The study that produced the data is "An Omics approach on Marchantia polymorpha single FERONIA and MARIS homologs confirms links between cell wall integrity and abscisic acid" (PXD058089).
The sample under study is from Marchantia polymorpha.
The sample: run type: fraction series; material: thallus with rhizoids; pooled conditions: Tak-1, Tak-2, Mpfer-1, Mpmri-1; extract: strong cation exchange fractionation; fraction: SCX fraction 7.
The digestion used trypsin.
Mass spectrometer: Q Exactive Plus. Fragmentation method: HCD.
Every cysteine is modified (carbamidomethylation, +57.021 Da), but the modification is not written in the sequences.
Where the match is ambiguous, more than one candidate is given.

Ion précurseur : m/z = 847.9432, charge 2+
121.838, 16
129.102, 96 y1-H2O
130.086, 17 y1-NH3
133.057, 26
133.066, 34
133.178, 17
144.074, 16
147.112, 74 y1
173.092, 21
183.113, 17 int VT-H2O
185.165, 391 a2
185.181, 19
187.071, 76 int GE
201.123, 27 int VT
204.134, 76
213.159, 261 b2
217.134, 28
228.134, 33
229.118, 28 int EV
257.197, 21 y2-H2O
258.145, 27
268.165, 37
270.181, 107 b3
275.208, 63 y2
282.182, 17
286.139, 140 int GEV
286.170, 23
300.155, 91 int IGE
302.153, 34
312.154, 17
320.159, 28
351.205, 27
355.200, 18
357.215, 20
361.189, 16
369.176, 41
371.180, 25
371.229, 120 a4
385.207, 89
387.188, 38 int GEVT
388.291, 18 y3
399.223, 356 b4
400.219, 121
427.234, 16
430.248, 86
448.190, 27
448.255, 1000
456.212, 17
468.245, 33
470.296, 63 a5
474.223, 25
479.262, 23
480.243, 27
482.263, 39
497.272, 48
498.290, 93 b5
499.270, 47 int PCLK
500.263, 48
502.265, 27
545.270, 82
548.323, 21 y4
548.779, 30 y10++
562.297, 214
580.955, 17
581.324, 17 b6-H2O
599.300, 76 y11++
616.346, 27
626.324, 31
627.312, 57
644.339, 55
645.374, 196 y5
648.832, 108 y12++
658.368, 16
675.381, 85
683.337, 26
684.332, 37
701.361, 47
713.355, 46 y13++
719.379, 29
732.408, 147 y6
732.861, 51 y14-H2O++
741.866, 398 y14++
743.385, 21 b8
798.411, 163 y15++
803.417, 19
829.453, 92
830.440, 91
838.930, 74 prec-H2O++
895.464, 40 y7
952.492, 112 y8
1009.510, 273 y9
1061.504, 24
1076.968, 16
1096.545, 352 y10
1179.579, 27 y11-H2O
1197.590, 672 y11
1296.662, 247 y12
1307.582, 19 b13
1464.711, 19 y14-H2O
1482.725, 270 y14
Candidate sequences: {"VIGEVTSGGYSPCLKK": 0.99}
Modifications: only the fixed ones
Precursor error: +0.6 ppm
Order not fixed by the main ion series: none